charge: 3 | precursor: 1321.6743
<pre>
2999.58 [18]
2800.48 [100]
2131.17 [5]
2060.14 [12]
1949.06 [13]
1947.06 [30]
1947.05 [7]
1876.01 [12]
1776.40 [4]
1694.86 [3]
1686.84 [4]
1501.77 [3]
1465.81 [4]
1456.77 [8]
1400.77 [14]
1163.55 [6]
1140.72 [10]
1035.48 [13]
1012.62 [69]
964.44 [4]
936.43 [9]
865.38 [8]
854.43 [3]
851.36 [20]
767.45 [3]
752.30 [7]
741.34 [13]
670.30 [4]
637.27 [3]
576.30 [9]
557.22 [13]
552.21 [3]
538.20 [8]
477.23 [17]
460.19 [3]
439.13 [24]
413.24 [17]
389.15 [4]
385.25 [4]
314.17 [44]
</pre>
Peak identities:
1012.62 → y(10)
1140.72 → y(11) +K
1876.01 → y(17)
1947.06 → y(18) +A
2060.14 → y(19) +I
2131.17 → y(20) +A
2800.48 → y(26)
2999.58 → y(28) +AQ
314.17 → b(3) +VDV
413.24 → b(4) +V
576.30 → b(5) +Y
851.36 → b(7) +C(+57.02)D
964.44 → b(8) +I
1035.48 → b(9) +A
1163.55 → b(10) +Q
385.25 → a(4)
389.15 → int(C(+57.02)DI)
439.13 → int(YC(+57.02)D)
460.19 → int(C(+57.02)DIA)
477.23 → int(DVVY)
538.20 → int(VYC(+57.02)D)
552.21 → int(YC(+57.02)DI)
557.22 → int(PDQTD)
670.30 → int(PDQTDI)
Putative peptide: VDVVYC(+57.02)DIAQPDQTDIAIANC(+57.02)NAYLKPGGVMLLVVK (highly likely)
Error: +0.5 ppm | Matched intensity: 81% | Backbone bonds with an ion: 13 of 35 | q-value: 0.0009 | Protein: Fibrillarin-like rRNA/tRNA 2'-O-methyltransferase (flpA, A0A060HKK7) | Protein's organism: Nitrososphaera viennensis | Stretches of unproven order: V1-V3, C6-D7, P11-I16, N20-L25, P27-K36

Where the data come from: Organism: Nitrososphaera viennensis EN76. Digestion was done with trypsin. The measurements were made on Q Exactive Plus. Peaks come from MaxQuant's processed lists, in which most multiply charged fragments are given as 1+.